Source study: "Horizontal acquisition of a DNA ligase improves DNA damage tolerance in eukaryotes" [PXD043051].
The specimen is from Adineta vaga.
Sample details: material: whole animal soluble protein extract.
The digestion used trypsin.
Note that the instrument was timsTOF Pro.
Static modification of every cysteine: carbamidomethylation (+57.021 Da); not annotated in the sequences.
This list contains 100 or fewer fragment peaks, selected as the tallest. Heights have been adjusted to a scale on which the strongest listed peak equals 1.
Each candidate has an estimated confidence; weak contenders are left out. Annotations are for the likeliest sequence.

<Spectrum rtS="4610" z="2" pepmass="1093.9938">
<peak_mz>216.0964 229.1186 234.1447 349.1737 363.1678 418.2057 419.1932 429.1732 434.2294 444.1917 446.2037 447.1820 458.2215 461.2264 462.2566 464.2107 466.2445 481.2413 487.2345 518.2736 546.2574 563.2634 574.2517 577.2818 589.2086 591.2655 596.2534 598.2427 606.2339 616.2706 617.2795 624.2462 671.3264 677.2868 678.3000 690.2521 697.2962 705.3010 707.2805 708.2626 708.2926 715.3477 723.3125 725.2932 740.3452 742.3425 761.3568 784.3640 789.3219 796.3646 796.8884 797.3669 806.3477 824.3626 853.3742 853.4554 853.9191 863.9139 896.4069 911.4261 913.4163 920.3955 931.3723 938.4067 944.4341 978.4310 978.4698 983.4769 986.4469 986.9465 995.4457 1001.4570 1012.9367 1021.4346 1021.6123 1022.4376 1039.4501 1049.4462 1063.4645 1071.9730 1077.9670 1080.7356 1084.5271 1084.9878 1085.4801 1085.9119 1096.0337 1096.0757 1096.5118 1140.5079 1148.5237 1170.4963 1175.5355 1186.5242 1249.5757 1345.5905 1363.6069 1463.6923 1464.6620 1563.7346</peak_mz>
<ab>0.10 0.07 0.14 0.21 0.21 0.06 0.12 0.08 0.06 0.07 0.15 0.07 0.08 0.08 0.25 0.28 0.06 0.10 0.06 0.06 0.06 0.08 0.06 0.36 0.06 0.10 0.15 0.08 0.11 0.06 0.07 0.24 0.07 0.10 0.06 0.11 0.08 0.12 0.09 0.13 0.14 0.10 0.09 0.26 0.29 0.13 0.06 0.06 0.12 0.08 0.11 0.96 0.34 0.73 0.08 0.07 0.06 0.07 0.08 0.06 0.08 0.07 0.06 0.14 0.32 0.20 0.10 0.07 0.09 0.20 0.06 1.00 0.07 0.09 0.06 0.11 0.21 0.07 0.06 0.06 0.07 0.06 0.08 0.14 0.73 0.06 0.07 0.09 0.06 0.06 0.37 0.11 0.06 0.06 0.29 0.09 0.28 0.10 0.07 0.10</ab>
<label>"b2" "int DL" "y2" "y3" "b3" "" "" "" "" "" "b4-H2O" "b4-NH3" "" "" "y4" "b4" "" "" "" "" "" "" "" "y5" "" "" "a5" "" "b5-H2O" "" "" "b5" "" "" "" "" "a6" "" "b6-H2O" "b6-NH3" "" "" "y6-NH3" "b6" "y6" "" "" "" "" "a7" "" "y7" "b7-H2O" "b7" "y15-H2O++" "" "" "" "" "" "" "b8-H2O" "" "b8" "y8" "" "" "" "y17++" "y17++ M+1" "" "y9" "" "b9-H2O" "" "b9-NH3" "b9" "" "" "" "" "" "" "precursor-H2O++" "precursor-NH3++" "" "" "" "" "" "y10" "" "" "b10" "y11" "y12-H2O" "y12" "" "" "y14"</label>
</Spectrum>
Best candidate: TNFTCTVNTFGFGYDLDSK
Conf.: 0.99
PTMs: only the fixed ones
Elemental formula: C97H139N23O33S
Theoretical neutral mass: 2185.9626 Da
Precursor mass error: +4.8 ppm
Intensity explained: 68%
Observed mass: 2185.973 Da